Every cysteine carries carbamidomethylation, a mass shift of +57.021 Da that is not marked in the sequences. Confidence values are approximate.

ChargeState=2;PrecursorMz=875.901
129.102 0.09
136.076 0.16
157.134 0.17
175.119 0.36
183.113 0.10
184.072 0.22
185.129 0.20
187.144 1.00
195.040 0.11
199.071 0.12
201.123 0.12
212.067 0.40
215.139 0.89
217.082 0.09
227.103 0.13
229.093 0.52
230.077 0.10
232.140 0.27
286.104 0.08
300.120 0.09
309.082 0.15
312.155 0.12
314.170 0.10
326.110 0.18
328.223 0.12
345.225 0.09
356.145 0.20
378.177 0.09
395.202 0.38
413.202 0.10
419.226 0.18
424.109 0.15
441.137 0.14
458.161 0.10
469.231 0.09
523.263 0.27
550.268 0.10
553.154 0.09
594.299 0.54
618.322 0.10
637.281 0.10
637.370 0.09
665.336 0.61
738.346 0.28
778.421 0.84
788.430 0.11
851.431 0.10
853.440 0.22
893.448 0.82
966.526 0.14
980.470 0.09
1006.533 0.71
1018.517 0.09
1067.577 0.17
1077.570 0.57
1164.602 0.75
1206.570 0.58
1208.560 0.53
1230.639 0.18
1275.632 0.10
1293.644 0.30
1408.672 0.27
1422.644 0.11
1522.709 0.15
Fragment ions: 136.08 is imm. Y; 157.13 is internal-AL-CO; 175.12 is y1; 185.13 is internal-AL; 199.07 is internal-ES-H2O; 212.07 is b2-NH3; 217.08 is internal-ES; 229.09 is b2; 230.08 is internal-ND; 232.14 is y2; 326.11 is b3-NH3; 378.18 is y3-NH3; 395.20 is y3; 441.14 is b4-NH3; 458.16 is b4; 523.26 is y4; 594.30 is y5; 665.34 is y6; 778.42 is y7; 893.45 is y8; 1006.53 is y9; 1077.57 is y10; 1164.60 is y11; 1275.63 is y12-H2O; 1293.64 is y12; 1408.67 is y13; 1522.71 is y14
Interpretation: NNNDESALDLAAQYGR
Chance of being right: 0.99
Other possibilities: nothing close
Mods: none; Calculated monoisotopic mass: 1749.7918 Da; Share of listed intensity explained: 56%; Backbone bonds with an ion: 14 of 15; Measured neutral mass: 1749.787 Da; Order taken from the database: none

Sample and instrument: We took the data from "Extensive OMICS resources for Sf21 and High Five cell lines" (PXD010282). The study covers Spodoptera frugiperda and Trichoplusia ni. Experimental condition: strain: Sf21; material: cells; extract: tryptic peptides, high pH reversed-phase prefractionated; method: MaxQuant Andromeda peak list, HCD FTMS. Protease: trypsin. Fragment peaks have been charge-reduced to 1+ wherever their charge could be determined.